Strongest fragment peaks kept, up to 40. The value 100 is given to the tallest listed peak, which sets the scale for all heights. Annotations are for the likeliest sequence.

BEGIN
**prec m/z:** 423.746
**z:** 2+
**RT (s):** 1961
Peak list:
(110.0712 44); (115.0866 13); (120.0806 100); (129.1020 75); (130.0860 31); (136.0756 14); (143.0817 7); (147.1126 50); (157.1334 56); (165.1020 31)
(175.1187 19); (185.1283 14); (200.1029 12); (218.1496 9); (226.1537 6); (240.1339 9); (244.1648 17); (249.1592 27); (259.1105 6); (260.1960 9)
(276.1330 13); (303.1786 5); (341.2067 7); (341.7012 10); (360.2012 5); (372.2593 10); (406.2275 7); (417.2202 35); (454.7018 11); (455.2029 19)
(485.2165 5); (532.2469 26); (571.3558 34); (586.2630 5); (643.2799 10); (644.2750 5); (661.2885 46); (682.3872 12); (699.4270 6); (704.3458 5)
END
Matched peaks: y1 (147.1126), y2 (244.1648), y3 (372.2593), y5 (571.3558), b2 (276.1330), y1-H2O (129.1020), y1-NH3 (130.0860), y2-H2O (226.1537), y6-NH3 (682.3872), y6-NH3++ (341.7012), b2-NH3 (259.1105), Imm-F (120.0806)
Candidates:
1. FQAQKPK, probability 0.99
Modified residues: none
Formula: C39H63N11O10
Backbone bonds with an ion: 4 of 6
Species: Mus musculus
Measured neutral mass: 845.477 Da
Order not fixed by the main ion series: F1-Q2, A3-Q4

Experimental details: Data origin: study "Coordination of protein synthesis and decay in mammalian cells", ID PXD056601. Taxon: Mus musculus. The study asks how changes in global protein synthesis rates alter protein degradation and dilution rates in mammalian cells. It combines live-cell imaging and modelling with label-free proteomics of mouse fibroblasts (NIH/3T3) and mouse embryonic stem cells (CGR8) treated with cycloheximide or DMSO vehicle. The peptides result from digestion with trypsin. Peptides were fragmented with HCD and the spectra were recorded on Orbitrap Exploris 480.